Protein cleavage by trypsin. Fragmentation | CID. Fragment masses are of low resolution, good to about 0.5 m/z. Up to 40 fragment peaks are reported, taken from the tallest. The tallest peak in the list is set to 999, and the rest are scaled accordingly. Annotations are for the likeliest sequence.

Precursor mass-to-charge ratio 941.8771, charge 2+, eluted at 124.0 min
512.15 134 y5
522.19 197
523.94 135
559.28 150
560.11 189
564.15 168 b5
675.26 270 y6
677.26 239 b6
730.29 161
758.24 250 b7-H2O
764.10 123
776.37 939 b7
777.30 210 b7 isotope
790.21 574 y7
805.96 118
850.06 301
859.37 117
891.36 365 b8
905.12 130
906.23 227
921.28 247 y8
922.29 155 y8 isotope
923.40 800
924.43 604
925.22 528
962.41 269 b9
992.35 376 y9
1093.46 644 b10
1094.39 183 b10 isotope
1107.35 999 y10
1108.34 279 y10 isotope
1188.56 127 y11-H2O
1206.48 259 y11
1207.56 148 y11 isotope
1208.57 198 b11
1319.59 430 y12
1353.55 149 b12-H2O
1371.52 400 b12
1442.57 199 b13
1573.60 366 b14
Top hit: DDADFLVDAMDYAMSGF
Conf.: firm, 99%
Elemental formula: C82H115N17O30S2; Explained intensity: 69%; Bonds covered: 10 of 16; Precursor neutral mass: 1881.740 Da